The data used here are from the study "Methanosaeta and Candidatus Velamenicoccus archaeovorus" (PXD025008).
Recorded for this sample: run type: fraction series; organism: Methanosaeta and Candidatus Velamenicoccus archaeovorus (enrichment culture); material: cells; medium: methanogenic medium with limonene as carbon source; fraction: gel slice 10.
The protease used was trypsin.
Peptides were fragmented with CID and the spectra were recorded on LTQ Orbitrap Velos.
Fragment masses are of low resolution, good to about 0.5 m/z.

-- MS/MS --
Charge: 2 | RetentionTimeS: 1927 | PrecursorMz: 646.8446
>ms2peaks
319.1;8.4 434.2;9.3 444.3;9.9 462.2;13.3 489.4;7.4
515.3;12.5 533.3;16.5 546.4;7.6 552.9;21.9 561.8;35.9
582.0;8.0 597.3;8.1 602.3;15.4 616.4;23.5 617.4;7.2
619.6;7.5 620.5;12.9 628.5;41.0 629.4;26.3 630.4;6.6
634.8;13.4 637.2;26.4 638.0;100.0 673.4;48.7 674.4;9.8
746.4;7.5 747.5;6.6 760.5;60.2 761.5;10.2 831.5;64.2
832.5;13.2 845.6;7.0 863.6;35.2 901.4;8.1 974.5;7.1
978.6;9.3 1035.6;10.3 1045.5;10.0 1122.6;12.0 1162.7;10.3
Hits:
  VASGFASGPSLATK	secure, 99%
Mods: none
Intensity explained: 72%
Peak labels: y3 at 319.1, a5 at 434.2, b5-H2O at 444.3, b5 at 462.2, b6-H2O at 515.3, b6 at 533.3, y12-H2O 2+ at 552.9, y12 2+ at 561.8, y13 2+ at 597.3, b7-H2O at 602.3, y6 at 616.4, y6 iso1 at 617.4, b7 at 620.5, prec-H2O 2+ at 638.0, y7 at 673.4, y7 iso1 at 674.4, a9 at 746.4, y8 at 760.5, y8 iso1 at 761.5, y9 at 831.5, y9 iso1 at 832.5, b11 at 974.5, y10 at 978.6, y11 at 1035.6, b12 at 1045.5, y12 at 1122.6